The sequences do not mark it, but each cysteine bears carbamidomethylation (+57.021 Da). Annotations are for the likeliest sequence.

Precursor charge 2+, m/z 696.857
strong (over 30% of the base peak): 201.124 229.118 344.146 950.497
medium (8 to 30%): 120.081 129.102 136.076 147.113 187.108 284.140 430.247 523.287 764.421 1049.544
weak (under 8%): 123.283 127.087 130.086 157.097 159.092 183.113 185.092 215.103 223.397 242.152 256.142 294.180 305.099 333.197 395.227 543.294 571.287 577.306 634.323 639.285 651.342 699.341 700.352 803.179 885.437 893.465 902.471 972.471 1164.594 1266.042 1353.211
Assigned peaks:
- y1, 147.113
- y2, 294.180
- y3, 395.227
- y5, 523.287
- y6, 651.342
- y7, 764.421
- y8, 893.465
- y9, 950.497
- y10, 1049.544
- y11, 1164.594
- b2, 229.118
- b3, 344.146
- y1-H2O, 129.102
- y1-NH3, 130.086
- y6-NH3, 634.323
- a2, 201.124
- internal VG, 157.097
- internal DV-CO, 187.108
- internal DV, 215.103
- internal LQ, 242.152
- F immonium, 120.081
Putative IDs:
* DLDVGELQGATFK (firm, 99%)
Mods: none; Monoisotopic mass: 1391.6933 Da; Bonds covered: 10 of 12; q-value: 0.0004; Residues whose order the peaks leave open: D1-L2, G9-A10

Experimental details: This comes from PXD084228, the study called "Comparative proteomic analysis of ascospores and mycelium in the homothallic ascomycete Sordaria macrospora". The sample analysed here came from Sordaria macrospora. Conditions of this sample: genotype: wild type; medium: SWG medium. Digestion enzyme: trypsin. Measured on Q Exactive HF (HCD).